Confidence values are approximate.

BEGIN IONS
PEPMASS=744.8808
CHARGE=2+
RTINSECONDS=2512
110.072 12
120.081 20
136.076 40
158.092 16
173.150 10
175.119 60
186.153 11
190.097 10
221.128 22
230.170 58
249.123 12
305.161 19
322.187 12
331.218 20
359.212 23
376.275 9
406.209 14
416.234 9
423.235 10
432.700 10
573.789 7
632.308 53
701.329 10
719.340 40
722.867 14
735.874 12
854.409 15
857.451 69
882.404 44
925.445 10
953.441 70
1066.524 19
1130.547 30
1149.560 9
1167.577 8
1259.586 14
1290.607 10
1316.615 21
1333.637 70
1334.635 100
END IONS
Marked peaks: 175.119 [y1 +R]; 322.187 [y2 +F]; 423.235 [y3 +T]; 857.451 [y7]; 1130.547 [y10 +GTD]; 359.212 [b1 +(tmt)-E]; 416.234 [b2 +G]; 632.308 [b4 +TD]; 719.340 [b5 +S]; 882.404 [b6 +Y]; 953.441 [b7 +A]; 1066.524 [b8 +I]; 1167.577 [b9 +T]; 158.092 [y1-NH3]; 305.161 [y2-NH3]; 406.209 [y3-NH3]; 701.329 [b5-H2O]; 1149.560 [b9-H2O]; 331.218 [a1]; 854.409 [a6]; 925.445 [a7]; 735.874 [p-H2O(2+)]; 221.128 [internal TF-CO]; 249.123 [internal TF]; 120.081 [imm(F)]; 136.076 [imm(Y)]; 230.170 [cleaved tag]
Peptide matches:
- (tmt)-EGTDSYAITFR (prob. 0.99)
Theoretical neutral mass: 1487.7459 Da | Error: +0.8 ppm | Intensity explained: 71% | Backbone bonds with an ion: 9 of 10 | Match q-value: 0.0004 | Species: Rattus norvegicus | Measured neutral mass: 1487.747 Da

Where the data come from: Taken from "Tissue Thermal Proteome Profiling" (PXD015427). Sample origin: Rattus norvegicus. Proteolysis was carried out with trypsin. Instrument and fragmentation method: Q Exactive, HCD.